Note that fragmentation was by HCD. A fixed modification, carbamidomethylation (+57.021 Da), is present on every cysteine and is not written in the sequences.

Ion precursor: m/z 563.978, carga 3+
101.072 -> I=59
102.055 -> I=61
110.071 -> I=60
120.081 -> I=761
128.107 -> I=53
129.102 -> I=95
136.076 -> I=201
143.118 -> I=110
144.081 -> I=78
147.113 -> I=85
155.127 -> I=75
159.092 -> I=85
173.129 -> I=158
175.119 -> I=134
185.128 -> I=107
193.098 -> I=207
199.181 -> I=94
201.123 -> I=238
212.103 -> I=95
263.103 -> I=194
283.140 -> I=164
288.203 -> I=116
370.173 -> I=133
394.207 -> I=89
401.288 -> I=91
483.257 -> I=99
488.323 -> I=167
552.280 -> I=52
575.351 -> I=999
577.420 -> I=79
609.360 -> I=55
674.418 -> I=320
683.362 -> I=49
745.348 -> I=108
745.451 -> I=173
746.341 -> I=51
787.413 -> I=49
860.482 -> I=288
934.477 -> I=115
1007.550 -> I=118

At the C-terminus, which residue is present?
Arginine, i.e. R.

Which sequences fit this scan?
ISPNASLFDAVSSLIR
Posterior probability: 0.99
Not ruled out: none

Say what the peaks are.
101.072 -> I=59 unassigned
102.055 -> I=61 unassigned
110.071 -> I=60 unassigned
120.081 -> I=761 F immonium
128.107 -> I=53 unassigned
129.102 -> I=95 unassigned
136.076 -> I=201 unassigned
143.118 -> I=110 unassigned
144.081 -> I=78 unassigned
147.113 -> I=85 unassigned
155.127 -> I=75 unassigned
159.092 -> I=85 unassigned
173.129 -> I=158 a2
175.119 -> I=134 y1
185.128 -> I=107 unassigned
193.098 -> I=207 unassigned
199.181 -> I=94 unassigned
201.123 -> I=238 b2
212.103 -> I=95 internal PN
263.103 -> I=194 internal FD
283.140 -> I=164 internal PNA
288.203 -> I=116 y2
370.173 -> I=133 internal SPNA
394.207 -> I=89 b4-H2O
401.288 -> I=91 y3
483.257 -> I=99 b5
488.323 -> I=167 y4
552.280 -> I=52 b6-H2O
575.351 -> I=999 y5
577.420 -> I=79 unassigned
609.360 -> I=55 unassigned
674.418 -> I=320 y6
683.362 -> I=49 unassigned
745.348 -> I=108 unassigned
745.451 -> I=173 y7
746.341 -> I=51 unassigned
787.413 -> I=49 unassigned
860.482 -> I=288 y8
934.477 -> I=115 unassigned
1007.550 -> I=118 y9

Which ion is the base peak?
For m/z 575.351, the assignment is y5: the last 5 residues (SSLIR), charge 1+.

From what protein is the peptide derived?
5'-AMP-activated protein kinase subunit gamma-1 (PRKAG1, P54619), residues 132 to 147.

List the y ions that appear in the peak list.
y1, y2, y3, y4, y5, y6, y7, y8 and y9.